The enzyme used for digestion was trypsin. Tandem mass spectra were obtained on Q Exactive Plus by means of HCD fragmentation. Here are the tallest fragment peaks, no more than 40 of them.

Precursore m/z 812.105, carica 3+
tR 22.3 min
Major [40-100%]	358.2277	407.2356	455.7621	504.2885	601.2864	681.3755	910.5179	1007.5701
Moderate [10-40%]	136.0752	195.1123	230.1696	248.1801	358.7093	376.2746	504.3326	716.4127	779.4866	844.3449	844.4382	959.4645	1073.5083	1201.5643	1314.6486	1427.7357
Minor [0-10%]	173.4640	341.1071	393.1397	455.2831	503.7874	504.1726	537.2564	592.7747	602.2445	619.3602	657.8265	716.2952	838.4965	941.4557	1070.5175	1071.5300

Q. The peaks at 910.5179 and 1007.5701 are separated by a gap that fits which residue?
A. Delta = 97.0522; match: proline (P) (residue mass 97.0528).

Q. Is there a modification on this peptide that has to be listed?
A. Affirmative: a TMT 6/10/11-plex tag on the N-terminus and a TMT 6/10/11-plex tag on K17.

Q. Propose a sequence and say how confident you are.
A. (tmt)-QPPEYDNQLLPPPPDQK(tmt) (secure)

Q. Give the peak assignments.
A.
1007.5701 y7
504.2885 y7^2
407.2356 y5^2
681.3755 b4
358.2277 b1
910.5179 y6
455.7621 y6^2
716.4127 y4
1201.5643 b8
504.3326 y2
844.4382 b5
959.4645 b6
230.1696 cleaved tag
1314.6486 b9
1427.7357 b10
1073.5083 b7
136.0752 imm. Y
358.7093 y4^2
376.2746 y1
195.1123 internal PP
602.2445 internal PPEYD
619.3602 y3
393.1397 internal YDN
455.2831 b2
941.4557 b6-H2O

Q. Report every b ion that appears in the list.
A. b1, b2, b4, b5, b6, b7, b8, b9 and b10.

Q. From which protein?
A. Vacuolar protein sorting-associated protein 26-like protein (CTHT_0009750, G0S0E6, Chaetomium thermophilum), residues 293 to 309.